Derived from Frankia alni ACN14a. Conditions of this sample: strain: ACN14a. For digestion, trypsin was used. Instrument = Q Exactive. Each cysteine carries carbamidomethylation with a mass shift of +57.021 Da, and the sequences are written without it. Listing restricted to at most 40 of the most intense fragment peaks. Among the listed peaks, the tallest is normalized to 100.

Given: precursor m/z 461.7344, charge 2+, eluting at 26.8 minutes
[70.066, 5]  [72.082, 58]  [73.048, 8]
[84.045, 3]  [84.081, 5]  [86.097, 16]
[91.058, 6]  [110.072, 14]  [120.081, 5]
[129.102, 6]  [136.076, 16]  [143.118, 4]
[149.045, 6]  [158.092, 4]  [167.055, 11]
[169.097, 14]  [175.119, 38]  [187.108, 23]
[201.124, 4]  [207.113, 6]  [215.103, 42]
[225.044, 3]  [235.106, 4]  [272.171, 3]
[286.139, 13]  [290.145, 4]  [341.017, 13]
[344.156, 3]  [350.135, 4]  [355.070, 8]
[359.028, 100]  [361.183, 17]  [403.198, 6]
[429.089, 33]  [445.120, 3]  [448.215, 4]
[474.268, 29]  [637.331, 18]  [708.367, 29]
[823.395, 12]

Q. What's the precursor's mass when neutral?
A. 921.454 Da, the result of (m/z minus 1.00728) times 2.

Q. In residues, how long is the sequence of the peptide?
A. The peptide has 8 residues.

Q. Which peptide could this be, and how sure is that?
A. VDAYLADR
ID confidence: 0.99

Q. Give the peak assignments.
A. 72.082 is Imm-V, 215.103 is b2, 175.119 is y1, 708.367 is y6, 474.268 is y4, 187.108 is a2, 637.331 is y5, 361.183 is y3, 86.097 is Imm-L/I, 136.076 is Imm-Y, 286.139 is b3, 823.395 is y7, 207.113 is int AY-CO, 403.198 is y7-H2O 2+, 290.145 is y2, 158.092 is y1-NH3, 350.135 is int DAY, 235.106 is int AY, 344.156 is y3-NH3

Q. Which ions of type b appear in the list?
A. b2 and b3.

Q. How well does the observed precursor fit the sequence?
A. We calculate m/z 461.7351, so the error is -1.5 ppm.

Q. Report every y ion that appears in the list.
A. y1, y2, y3, y4, y5, y6 and y7.

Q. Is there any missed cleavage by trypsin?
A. None present.